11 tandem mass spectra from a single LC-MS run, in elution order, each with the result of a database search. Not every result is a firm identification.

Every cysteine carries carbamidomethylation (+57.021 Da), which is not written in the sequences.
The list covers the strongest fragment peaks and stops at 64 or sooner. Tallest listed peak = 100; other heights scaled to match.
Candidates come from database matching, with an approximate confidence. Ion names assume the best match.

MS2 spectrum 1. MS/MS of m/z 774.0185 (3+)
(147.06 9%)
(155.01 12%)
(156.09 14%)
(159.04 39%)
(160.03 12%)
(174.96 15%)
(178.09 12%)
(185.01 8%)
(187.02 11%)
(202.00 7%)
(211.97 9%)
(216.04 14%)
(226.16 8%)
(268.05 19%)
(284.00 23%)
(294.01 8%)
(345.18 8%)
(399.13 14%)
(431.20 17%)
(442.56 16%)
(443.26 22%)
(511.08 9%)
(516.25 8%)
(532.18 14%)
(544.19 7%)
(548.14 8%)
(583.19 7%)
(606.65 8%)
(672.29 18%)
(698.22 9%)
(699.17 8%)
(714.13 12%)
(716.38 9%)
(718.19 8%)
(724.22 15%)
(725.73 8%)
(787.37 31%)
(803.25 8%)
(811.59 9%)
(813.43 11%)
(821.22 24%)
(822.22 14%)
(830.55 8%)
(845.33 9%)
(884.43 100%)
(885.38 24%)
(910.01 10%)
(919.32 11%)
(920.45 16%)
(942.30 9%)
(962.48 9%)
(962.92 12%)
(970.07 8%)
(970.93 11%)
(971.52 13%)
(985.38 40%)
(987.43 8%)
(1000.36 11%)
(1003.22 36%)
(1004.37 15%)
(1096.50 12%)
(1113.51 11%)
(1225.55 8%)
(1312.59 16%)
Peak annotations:
* 159.04 = imm W
* 174.96 = y1
* 216.04 = b3++
* 268.05 = b2
* 431.20 = b3
* 511.08 = b8++
* 532.18 = b4
* 672.29 = y6
* 787.37 = y7
* 803.25 = b6-H2O
* 821.22 = b6
* 822.22 = b6 iso1
* 884.43 = y8
* 885.38 = y8 iso1
* 920.45 = b7
* 985.38 = y9
* 1096.50 = y10-NH3
* 1113.51 = y10
Top candidate: (carb)-SHYTCEVTWQTPDGNQVVR
Confidence in the match: high, 85%
Other candidates: -
Monoisotopic mass: 2319.0338 Da; Backbone bonds with an ion: 12 of 18; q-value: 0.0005; Residues whose order the peaks leave open: S1-H2, C5-E6, G14-V18

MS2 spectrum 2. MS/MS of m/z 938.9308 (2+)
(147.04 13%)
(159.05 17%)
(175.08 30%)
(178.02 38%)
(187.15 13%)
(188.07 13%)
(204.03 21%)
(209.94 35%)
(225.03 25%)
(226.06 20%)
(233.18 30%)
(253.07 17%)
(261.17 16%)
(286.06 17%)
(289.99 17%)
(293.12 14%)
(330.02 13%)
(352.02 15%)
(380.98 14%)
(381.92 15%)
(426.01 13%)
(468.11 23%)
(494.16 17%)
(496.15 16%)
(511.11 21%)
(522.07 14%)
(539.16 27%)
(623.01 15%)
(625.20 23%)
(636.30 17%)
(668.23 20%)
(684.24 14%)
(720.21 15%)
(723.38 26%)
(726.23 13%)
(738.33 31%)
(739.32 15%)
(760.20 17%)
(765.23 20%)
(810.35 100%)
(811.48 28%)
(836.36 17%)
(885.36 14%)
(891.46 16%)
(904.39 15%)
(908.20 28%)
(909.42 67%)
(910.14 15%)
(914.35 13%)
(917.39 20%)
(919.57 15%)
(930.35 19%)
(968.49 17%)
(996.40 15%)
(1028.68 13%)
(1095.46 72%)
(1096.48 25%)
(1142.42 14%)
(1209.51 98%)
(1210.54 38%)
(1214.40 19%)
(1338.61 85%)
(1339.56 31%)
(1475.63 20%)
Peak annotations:
* 159.05 = imm W
* 175.08 = y1
* 511.11 = a5
* 539.16 = b5
* 636.30 = y5
* 668.23 = b6
* 723.38 = y6
* 738.33 = y12++
* 765.23 = b7-NH3
* 810.35 = y7
* 811.48 = y7 iso1
* 891.46 = y8-H2O
* 909.42 = y8
* 1095.46 = y9
* 1096.48 = y9 iso1
* 1209.51 = y10
* 1210.54 = y10 iso1
* 1338.61 = y11
* 1339.56 = y11 iso1
* 1475.63 = y12
Top candidate: (carb)-GSVDHENWVSSYNALR
Confidence in the match: low, 60%
Other candidates: -

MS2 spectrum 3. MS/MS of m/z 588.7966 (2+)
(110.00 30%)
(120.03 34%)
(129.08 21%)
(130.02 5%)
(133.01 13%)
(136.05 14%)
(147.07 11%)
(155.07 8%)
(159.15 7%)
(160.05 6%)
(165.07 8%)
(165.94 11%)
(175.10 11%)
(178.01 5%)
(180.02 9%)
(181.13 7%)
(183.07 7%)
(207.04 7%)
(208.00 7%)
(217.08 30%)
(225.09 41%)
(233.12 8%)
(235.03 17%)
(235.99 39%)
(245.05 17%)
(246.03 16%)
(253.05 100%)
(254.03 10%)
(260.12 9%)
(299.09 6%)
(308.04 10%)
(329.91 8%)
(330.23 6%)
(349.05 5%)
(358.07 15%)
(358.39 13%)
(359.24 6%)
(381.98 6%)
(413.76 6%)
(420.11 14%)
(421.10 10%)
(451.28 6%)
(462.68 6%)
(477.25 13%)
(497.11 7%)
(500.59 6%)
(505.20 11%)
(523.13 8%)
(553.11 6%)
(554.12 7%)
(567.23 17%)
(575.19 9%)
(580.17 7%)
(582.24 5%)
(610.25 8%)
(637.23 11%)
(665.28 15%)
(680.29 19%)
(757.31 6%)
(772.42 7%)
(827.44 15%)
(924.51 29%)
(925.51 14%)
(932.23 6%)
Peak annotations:
* 110.00 = imm H
* 120.03 = imm F
* 129.08 = y1-H2O
* 147.07 = y1
* 225.09 = a2
* 235.03 = b2-H2O
* 253.05 = b2
* 260.12 = y2
* 420.11 = y3
* 462.68 = y7++
* 497.11 = b4
* 567.23 = y4
* 582.24 = a5
* 610.25 = b5
* 680.29 = y5
* 757.31 = b6
* 827.44 = y6
* 924.51 = y7
* 925.51 = y7 iso1
Top candidate: DHPFLFCIK
Confidence in the match: very high, 99%
Other candidates: -
Monoisotopic mass: 1175.5798 Da; Backbone bonds with an ion: 7 of 8; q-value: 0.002; Specificity: one end was not made by the enzyme; Residues whose order the peaks leave open: D1-H2

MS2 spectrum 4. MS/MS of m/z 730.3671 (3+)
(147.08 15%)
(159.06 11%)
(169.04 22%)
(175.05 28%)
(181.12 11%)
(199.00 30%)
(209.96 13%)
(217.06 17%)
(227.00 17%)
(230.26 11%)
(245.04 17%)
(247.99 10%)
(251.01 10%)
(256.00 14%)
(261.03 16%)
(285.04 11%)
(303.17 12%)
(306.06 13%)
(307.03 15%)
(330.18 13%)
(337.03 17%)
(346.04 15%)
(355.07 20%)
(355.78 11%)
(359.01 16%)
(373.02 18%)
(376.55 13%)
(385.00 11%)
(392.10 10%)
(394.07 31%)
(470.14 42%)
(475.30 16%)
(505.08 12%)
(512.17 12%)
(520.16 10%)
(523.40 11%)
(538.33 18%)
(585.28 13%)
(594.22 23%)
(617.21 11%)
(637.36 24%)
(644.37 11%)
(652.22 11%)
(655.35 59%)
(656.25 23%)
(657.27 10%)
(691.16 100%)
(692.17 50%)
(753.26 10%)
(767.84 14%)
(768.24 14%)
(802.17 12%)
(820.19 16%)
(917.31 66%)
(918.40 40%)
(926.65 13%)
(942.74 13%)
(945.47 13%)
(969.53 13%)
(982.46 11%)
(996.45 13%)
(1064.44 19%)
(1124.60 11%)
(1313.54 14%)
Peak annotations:
* 147.08 = y1
* 307.03 = y2
* 346.04 = y6++
* 376.55 = b8++
* 394.07 = y3
* 505.08 = y4-H2O
* 594.22 = y5
* 637.36 = b7-H2O
* 655.35 = b7
* 656.25 = b7 iso1
* 691.16 = y6
* 692.17 = y6 iso1
* 767.84 = y13++
* 820.19 = y7
* 917.31 = y8
* 918.40 = y8 iso1
* 996.45 = b10
* 1064.44 = y9
* 1124.60 = b11
Top candidate: KTAPASVPPFQFPEPAESCK with an M+1 precursor
Confidence in the match: very high, 99%
Other candidates: -
Monoisotopic mass: 2187.0670 Da; Backbone bonds with an ion: 11 of 19; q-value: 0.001; Residues whose order the peaks leave open: K1-V7, P9-F10, A16-E17

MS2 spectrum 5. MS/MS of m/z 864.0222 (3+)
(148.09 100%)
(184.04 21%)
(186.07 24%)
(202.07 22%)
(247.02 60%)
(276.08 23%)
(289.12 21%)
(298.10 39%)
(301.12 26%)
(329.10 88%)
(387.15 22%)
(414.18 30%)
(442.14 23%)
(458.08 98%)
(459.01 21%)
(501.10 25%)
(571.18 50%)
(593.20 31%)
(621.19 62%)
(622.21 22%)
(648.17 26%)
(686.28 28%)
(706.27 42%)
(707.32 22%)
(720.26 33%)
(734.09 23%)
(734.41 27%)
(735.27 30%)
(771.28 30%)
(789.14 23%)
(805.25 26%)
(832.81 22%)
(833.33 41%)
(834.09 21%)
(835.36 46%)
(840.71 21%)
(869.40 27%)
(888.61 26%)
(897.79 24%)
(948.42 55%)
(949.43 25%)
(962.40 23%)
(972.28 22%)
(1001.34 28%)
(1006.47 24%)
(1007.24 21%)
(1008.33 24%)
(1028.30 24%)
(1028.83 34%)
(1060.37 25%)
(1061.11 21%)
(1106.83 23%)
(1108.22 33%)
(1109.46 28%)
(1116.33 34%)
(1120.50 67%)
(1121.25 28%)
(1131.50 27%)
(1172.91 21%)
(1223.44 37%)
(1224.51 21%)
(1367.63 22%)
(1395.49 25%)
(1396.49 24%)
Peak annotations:
* 148.09 = y1
* 247.02 = y2
* 414.18 = a4
* 442.14 = b4
* 571.18 = b5
* 734.41 = b6
* 833.33 = b7
* 888.61 = b15-H2O++
* 897.79 = b15++
* 948.42 = b8
* 949.43 = b8 iso1
* 1028.83 = b17++
* 1120.50 = b10
* 1131.50 = y19-H2O++
* 1172.91 = b20++
* 1395.49 = b12
* 1396.49 = b12 iso1
Top candidate: (carb)-LPGMEYVDGDFQCHTFDSSNVE
Confidence in the match: high, 85%
Other candidates: -
Monoisotopic mass: 2589.0424 Da; Backbone bonds with an ion: 11 of 21; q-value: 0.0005; Residues whose order the peaks leave open: L1-M4, G9-D10, F11-Q12, C13-T15, F16-D17, S18-N20

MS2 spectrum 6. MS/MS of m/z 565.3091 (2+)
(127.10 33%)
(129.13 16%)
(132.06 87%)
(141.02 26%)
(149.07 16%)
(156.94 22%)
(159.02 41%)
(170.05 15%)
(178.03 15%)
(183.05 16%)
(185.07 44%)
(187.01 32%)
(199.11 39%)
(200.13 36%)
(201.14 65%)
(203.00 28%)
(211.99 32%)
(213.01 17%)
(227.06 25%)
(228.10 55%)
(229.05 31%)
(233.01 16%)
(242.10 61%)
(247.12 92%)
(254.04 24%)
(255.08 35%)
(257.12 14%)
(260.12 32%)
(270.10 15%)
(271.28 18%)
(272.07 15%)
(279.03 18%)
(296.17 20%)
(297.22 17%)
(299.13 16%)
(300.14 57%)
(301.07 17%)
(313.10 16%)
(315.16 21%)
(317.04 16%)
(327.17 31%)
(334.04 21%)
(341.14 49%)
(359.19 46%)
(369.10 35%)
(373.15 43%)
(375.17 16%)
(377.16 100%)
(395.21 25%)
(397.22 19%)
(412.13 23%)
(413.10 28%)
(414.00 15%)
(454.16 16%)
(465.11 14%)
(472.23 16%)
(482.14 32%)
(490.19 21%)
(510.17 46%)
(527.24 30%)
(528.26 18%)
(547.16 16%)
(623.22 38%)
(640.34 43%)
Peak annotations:
* 132.06 = y1
* 159.02 = a2
* 170.05 = b2-NH3
* 187.01 = b2
* 247.12 = y2
* 300.14 = b3
* 334.04 = y3
* 395.21 = b4-H2O
* 413.10 = b4
* 472.23 = y5-H2O
* 490.19 = y5
* 527.24 = b5
* 640.34 = b6
Top candidate: N(deam)ALLNLVGSDL
Confidence in the match: high, 95%
Other candidates: -
Monoisotopic mass: 1128.6027 Da; Backbone bonds with an ion: 8 of 10; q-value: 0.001; Residues whose order the peaks leave open: N1-A2, V7-G8

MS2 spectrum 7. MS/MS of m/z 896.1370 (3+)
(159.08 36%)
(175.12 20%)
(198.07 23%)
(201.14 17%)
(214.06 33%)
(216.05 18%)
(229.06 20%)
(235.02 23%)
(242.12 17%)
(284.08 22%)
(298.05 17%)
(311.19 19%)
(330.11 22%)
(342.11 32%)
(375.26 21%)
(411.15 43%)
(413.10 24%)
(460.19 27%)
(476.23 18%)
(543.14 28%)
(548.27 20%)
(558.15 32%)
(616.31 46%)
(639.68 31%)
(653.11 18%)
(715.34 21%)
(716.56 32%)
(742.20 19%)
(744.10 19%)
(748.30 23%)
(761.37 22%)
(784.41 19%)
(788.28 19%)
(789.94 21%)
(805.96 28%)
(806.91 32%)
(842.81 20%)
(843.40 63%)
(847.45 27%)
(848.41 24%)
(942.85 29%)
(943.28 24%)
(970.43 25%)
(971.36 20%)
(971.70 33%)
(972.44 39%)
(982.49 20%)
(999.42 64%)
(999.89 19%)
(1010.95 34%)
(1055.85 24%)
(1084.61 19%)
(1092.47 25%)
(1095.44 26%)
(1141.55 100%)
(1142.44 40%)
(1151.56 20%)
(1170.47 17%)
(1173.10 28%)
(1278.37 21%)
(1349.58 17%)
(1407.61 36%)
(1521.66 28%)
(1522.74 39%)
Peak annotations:
* 175.12 = y1
* 214.06 = b2
* 342.11 = b3
* 411.15 = b4-H2O
* 460.19 = y4
* 548.27 = a5
* 558.15 = b5-H2O
* 616.31 = y6
* 639.68 = y12++
* 715.34 = y7
* 761.37 = y14++
* 784.41 = b7-H2O
* 842.81 = y15++
* 843.40 = y8
* 942.85 = y17++
* 999.42 = y18++
* 1084.61 = y10
* 1141.55 = y11
* 1142.44 = y11 iso1
* 1173.10 = y21++
* 1407.61 = y13
* 1521.66 = y14
Top candidate: (carb)-GIQSFLLSIYNEHGIQQVGVEVGR
Confidence in the match: moderate, 75%
Other candidates: -

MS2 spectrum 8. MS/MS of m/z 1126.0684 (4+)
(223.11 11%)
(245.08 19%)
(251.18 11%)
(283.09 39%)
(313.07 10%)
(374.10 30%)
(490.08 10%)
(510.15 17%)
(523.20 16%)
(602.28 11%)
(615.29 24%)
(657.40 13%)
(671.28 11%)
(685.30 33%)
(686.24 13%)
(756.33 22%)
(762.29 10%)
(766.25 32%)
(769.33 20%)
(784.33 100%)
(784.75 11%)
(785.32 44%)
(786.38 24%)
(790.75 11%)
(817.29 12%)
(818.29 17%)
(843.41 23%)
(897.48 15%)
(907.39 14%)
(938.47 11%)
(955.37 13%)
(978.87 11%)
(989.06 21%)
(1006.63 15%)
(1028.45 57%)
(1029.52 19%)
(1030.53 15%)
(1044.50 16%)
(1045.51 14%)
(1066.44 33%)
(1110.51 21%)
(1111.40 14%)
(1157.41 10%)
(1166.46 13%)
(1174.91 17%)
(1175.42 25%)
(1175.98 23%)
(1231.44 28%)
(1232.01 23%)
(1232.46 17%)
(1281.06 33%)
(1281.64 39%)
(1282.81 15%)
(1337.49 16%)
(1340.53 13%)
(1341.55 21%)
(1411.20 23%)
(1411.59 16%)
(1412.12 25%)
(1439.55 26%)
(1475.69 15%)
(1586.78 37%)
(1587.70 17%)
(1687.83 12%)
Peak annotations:
* 223.11 = a2
* 251.18 = b2
* 685.30 = b6
* 686.24 = b6 iso1
* 756.33 = a7
* 766.25 = b7-H2O
* 784.33 = b7
* 818.29 = y6
* 843.41 = y14++
* 907.39 = y15++
* 938.47 = b9
* 989.06 = y16++
* 1028.45 = y8
* 1029.52 = y8 iso1
* 1066.44 = b10
* 1110.51 = y18++
* 1175.42 = y19++
* 1231.44 = y20++
* 1281.06 = y21++
* 1337.49 = y22++
* 1340.53 = y11
* 1411.20 = y23++
* 1439.55 = b13 or y12
* 1475.69 = y24++
* 1586.78 = y13
* 1587.70 = y13 iso1
Top candidate: LHTDAFVPGQPFELQFLVLENEYQVFVN(-nh3)SKPICQFAHR
Confidence in the match: moderate, 70%
Other candidates: -

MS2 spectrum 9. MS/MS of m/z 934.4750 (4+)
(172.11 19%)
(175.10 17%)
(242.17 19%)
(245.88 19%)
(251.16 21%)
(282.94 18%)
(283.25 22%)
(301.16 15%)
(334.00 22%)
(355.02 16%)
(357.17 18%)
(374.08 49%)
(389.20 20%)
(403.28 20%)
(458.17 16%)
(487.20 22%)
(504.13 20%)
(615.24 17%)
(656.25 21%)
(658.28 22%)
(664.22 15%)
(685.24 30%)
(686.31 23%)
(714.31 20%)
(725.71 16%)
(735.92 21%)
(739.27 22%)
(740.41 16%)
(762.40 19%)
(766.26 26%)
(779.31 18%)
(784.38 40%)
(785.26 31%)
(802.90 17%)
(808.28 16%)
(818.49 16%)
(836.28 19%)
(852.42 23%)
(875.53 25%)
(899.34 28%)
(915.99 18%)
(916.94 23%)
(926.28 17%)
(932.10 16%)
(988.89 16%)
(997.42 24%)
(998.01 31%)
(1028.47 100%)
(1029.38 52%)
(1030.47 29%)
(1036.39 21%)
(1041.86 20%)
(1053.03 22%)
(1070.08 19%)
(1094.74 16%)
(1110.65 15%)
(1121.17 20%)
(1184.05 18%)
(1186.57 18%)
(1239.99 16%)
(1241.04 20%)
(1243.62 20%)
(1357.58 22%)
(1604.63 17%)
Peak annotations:
* 175.10 = y1
* 283.25 = b3
* 656.25 = b6
* 658.28 = y5
* 685.24 = b12++
* 818.49 = y6
* 915.99 = y15++
* 998.01 = y16++
* 1028.47 = y8
* 1029.38 = y8 iso1
* 1184.05 = y19++
* 1239.99 = y20++
* 1243.62 = y10
* 1357.58 = y11
* 1604.63 = y26++
Top candidate: PGQPFELQFLVLENEYQVFVNSKPICQFAHR
Confidence in the match: very high, 98%
Other candidates: -
Monoisotopic mass: 3733.8715 Da; Backbone bonds with an ion: 13 of 30; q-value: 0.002; Specificity: one end was not made by the enzyme; Residues whose order the peaks leave open: P1-Q3, P4-F5, L7-V11, E13-E15, Q17-V20, S22-K23, P24-I25, Q27-H30

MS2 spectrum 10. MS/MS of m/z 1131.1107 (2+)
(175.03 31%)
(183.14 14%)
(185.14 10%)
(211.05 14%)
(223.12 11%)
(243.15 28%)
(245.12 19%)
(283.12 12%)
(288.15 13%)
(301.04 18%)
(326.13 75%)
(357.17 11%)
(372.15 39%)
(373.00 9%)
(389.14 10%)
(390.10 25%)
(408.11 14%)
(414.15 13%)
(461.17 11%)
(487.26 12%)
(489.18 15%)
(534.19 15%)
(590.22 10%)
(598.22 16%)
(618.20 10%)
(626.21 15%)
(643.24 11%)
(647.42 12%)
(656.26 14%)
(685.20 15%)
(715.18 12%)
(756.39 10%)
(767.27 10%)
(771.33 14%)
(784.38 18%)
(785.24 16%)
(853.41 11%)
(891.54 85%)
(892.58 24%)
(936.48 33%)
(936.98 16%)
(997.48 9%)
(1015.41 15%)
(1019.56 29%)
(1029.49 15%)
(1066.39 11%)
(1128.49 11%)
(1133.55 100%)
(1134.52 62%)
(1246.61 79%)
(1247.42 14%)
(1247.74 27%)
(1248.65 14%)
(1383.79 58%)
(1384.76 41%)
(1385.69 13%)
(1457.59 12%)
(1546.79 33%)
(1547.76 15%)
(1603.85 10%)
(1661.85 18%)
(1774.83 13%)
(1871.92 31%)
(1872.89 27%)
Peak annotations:
* 175.03 = y1
* 243.15 = b2
* 288.15 = y2
* 372.15 = b3-H2O
* 373.00 = b3-H2O iso1
* 390.10 = b3
* 487.26 = b4
* 534.19 = y4
* 647.42 = y5
* 715.18 = b6
* 891.54 = y7
* 892.58 = y7 iso1
* 936.48 = y15++
* 997.48 = b8-H2O
* 1015.41 = b8
* 1019.56 = y8
* 1128.49 = b9
* 1133.55 = y9
* 1134.52 = y9 iso1
* 1246.61 = y10
* 1247.42 = y10 iso1
* 1383.79 = y11
* 1384.76 = y11 iso1
* 1546.79 = y12
* 1547.76 = y12 iso1
* 1661.85 = y13
* 1774.83 = y14
* 1871.92 = y15
* 1872.89 = y15 iso1
Top candidate: (fo)-LTFPLDYHLNQPFIFVLR
Confidence in the match: moderate, 65%
Other candidates: (fo)-LTFPLDYHLNQPFLFVLR (very low, 15%)

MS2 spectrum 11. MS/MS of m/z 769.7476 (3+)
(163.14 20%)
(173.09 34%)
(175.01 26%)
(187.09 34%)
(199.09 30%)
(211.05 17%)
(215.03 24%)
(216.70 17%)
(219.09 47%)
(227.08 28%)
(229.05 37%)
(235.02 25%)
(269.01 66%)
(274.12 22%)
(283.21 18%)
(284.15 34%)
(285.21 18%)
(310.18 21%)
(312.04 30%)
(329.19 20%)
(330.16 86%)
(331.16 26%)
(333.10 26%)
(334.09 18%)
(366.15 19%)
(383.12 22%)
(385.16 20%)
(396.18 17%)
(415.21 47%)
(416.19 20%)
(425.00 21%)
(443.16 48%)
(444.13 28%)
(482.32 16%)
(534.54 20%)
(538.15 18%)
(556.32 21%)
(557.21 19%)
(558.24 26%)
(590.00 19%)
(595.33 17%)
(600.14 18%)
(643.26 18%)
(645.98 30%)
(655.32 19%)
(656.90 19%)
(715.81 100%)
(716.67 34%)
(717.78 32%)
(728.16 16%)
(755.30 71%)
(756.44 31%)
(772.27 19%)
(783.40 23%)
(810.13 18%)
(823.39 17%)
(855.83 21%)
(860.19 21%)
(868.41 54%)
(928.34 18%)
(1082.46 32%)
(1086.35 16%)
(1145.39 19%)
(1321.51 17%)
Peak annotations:
* 187.09 = a2
* 215.03 = b2
* 269.01 = y2
* 312.04 = b3-H2O
* 330.16 = b3
* 366.15 = y3-NH3
* 383.12 = y3
* 415.21 = a4
* 443.16 = b4
* 482.32 = y4
* 556.32 = b5
* 595.33 = y5
* 755.30 = y6
* 756.44 = y6 iso1
* 772.27 = b7
* 868.41 = y7
* 1082.46 = y9
Top candidate: ITDLITDLNPETILCLVNHI
Confidence in the match: very high, 99%
Other candidates: -
Monoisotopic mass: 2306.2192 Da; Backbone bonds with an ion: 12 of 19; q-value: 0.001; Specificity: one end was not made by the enzyme; Residues whose order the peaks leave open: I1-T2, T6-D7, L8-E11, T12-I13, H19-I20

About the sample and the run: Protease used: trypsin. The experiment used HCD for fragmentation. Fragment masses are of low resolution, good to about 0.5 m/z.